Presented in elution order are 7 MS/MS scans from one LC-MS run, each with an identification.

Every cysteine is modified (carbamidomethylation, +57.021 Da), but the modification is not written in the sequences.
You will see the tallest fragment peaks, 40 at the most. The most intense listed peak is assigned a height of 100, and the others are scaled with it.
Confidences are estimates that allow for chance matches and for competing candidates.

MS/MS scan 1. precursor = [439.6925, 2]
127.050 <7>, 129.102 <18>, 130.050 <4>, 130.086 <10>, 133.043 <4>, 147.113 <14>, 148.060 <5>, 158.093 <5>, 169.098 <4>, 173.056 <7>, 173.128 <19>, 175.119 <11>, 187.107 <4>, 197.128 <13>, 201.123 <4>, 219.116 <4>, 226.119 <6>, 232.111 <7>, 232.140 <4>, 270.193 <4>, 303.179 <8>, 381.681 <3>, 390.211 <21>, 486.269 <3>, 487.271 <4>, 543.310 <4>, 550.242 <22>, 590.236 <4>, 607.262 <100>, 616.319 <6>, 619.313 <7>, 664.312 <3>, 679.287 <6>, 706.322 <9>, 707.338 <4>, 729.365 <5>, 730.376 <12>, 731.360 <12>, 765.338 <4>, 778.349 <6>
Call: GDVGCSAGR, 99%
Backbone bonds with an ion: 7 of 8
Fragment assignments:
133.043: Imm-C(cam)
158.093: y1-NH3
173.056: b2
175.119: y1
232.140: y2
303.179: y3
390.211: y4
550.242: y5
590.236: y6-NH3
607.262: y6
706.322: y7

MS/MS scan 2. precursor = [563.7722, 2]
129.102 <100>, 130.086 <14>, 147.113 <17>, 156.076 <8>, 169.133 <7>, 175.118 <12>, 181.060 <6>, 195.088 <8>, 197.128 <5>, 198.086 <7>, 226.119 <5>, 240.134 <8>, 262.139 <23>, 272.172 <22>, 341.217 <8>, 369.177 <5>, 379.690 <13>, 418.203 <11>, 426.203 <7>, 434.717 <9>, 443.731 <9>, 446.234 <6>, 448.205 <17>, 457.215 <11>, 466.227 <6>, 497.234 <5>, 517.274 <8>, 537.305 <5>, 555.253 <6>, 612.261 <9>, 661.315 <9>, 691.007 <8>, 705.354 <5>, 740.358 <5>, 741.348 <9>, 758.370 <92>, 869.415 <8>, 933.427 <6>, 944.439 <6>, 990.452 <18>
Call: (pyro)-QEKPVNGEDK, 99%
Backbone bonds with an ion: 6 of 9
Fragment assignments:
129.102: y1-H2O
130.086: y1-NH3
147.113: y1
169.133: int PV-CO
197.128: int PV
262.139: y2
369.177: b3
379.690: y7++
443.731: y8++
448.205: y4
466.227: b4
497.234: int PVNGE
555.253: parent-NH3++
612.261: int PVNGED
661.315: y6
740.358: y7-H2O
741.348: y7-NH3
758.370: y7

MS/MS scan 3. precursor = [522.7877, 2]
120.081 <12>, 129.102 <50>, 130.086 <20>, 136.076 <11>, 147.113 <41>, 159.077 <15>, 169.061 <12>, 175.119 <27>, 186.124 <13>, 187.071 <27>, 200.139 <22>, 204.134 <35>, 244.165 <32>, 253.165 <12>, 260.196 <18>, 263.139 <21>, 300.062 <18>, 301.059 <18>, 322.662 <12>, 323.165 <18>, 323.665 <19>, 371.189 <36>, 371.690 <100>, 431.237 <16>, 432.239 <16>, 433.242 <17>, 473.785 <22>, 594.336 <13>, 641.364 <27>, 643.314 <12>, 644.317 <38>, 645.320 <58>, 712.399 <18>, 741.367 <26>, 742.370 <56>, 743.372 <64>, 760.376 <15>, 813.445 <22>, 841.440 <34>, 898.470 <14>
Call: IRELEAEGK, 95%
Backbone bonds with an ion: 4 of 8
Fragment assignments:
129.102: y1-H2O
130.086: y1-NH3
147.113: y1
186.124: y2-H2O
204.134: y2
253.165: b2-NH3
641.364: b5
712.399: b6
813.445: a7
841.440: b7
898.470: b8

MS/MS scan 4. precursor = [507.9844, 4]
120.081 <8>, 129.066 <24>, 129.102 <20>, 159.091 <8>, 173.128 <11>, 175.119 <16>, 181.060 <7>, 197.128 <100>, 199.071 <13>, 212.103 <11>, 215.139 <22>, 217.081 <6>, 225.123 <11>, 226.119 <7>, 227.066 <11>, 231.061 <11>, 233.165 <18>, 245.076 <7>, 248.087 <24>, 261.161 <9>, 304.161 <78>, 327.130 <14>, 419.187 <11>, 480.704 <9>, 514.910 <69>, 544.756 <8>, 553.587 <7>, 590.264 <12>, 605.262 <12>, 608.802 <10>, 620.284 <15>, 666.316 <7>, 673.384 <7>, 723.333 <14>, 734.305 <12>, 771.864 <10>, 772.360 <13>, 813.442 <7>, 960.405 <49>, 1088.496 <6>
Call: EIEDPNDKKPEEWDER, 99%
Backbone bonds with an ion: 11 of 15
Fragment assignments:
159.091: Imm-W
175.119: y1
212.103: int PN
215.139: a2
217.081: int ED-CO
225.123: b2-H2O
227.066: int ED-H2O
245.076: int ED
304.161: y2
327.130: int DPN
419.187: y3
480.704: y7++
514.910: y12+++
544.756: y8++
605.262: y4
608.802: y9++
666.316: y10++
723.333: y11++
734.305: y5
771.864: y12++
772.360: y12++ isotope
960.405: y7
1088.496: y8

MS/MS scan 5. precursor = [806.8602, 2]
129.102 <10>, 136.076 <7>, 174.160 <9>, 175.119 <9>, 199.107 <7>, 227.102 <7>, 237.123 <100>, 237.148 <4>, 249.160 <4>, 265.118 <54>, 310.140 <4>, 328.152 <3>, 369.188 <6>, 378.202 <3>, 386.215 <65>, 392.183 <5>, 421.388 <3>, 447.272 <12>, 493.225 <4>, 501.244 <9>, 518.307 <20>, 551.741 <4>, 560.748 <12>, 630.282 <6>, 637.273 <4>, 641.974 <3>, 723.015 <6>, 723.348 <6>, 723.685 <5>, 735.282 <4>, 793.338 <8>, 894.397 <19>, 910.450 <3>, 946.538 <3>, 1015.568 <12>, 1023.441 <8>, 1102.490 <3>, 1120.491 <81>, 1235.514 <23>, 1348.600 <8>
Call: TYIDPETYEDPNR, 99%
Backbone bonds with an ion: 10 of 12
Fragment assignments:
136.076: Imm-Y
175.119: y1
199.107: int PE-CO
227.102: int PE
237.123: a2
265.118: b2
310.140: int PET-H2O
328.152: int PET
369.188: y3-NH3
378.202: b3
386.215: y3
392.183: int YID
493.225: b4
501.244: y4
551.741: y9-H2O++
560.748: y9++
630.282: y5
735.282: int PETYED
793.338: y6
894.397: y7
1023.441: y8
1102.490: y9-H2O
1120.491: y9
1235.514: y10
1348.600: y11

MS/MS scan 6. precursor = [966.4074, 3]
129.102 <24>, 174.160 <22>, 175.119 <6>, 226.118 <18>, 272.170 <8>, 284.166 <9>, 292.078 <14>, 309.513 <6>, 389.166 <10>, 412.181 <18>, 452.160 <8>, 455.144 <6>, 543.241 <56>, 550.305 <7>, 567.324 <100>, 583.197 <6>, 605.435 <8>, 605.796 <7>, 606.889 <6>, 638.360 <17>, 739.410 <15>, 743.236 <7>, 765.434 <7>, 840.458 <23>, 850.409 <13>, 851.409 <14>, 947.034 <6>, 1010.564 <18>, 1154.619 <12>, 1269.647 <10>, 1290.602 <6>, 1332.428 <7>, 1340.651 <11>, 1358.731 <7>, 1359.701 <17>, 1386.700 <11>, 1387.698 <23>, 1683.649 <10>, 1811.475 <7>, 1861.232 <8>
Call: MCYQCESEDEPQADGSGLTTAPPTPR, 99%
Backbone bonds with an ion: 14 of 25
Fragment assignments:
175.119: y1
226.118: int PQ
272.170: y2
284.166: y5++
292.078: b2
412.181: int PQAD
452.160: int CYQ
455.144: b3
550.305: y5-NH3
567.324: y5
583.197: b4
638.360: y6
739.410: y7
743.236: b5
840.458: y8
1010.564: y10
1154.619: y12
1269.647: y13
1332.428: b10

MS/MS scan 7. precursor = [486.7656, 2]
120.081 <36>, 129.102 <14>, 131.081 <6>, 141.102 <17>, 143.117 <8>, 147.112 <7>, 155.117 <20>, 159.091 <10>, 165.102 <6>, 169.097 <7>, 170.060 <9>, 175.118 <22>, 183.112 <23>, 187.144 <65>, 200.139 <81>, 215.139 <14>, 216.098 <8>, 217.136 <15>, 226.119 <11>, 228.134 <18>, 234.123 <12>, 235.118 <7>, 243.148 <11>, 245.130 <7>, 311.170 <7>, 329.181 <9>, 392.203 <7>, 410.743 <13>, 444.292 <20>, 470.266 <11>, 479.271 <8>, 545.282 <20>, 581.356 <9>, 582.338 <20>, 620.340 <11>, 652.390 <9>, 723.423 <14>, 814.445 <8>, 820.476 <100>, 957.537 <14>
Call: SAGLVPSWR, 90%
Backbone bonds with an ion: 4 of 8
Fragment assignments:
131.081: a2
159.091: Imm-W
175.118: y1
216.098: b3
311.170: b4-H2O
329.181: b4
545.282: y4

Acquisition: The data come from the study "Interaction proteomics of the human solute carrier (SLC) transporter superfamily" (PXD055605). Species sampled: Homo sapiens. Proteolytic enzyme: trypsin. Acquired on Q Exactive with HCD.